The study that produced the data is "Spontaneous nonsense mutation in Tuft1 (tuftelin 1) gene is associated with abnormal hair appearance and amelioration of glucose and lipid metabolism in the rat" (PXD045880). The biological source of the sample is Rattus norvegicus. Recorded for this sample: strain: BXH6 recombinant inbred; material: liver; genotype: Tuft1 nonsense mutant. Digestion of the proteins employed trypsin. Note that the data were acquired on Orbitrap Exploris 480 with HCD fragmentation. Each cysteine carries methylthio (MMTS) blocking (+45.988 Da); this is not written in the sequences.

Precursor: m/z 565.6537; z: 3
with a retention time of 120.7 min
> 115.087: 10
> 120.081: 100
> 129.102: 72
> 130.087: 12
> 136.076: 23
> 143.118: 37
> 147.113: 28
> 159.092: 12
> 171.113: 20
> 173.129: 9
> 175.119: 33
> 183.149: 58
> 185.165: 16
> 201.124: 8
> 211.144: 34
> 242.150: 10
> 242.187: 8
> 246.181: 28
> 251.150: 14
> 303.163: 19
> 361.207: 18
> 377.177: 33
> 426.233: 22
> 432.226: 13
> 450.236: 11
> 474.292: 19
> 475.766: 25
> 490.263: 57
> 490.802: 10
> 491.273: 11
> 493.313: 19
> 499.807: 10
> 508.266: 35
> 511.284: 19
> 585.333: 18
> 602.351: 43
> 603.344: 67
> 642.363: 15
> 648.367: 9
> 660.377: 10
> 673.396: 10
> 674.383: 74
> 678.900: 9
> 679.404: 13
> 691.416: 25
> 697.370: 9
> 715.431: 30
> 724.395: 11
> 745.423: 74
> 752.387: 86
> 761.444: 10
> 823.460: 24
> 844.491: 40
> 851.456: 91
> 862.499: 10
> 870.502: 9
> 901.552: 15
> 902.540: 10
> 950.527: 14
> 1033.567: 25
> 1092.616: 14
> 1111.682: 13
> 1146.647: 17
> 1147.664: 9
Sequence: RFGFPFVVAALLSDR
Confidence: confident, 99%
Modified residues: none
Theoretical neutral mass: 1693.9304 Da
Backbone bonds with an ion: 10 of 14
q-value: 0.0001
Protein: 2-oxo-4-hydroxy-4-carboxy-5-ureidoimidazoline decarboxylase (Urad, M0RCU5)
Residues: 114-128
Assigned peaks: 175.12 y1, 377.18 y3, 490.26 y4, 603.34 y5, 674.38 y6, 745.42 y7, 844.49 y8, 508.27 b4, 303.16 b5(2+), 752.39 b6, 851.46 b7, 426.23 b7(2+), 950.53 b8, 475.77 b8(2+), 511.28 b9(2+), 585.33 y5-H2O, 724.40 a6, 823.46 a7, 143.12 internal-VA-CO, 171.11 internal-VA, 173.13 internal-LS-CO, 201.12 internal-LS, 242.15 internal-VAA, 120.08 imm F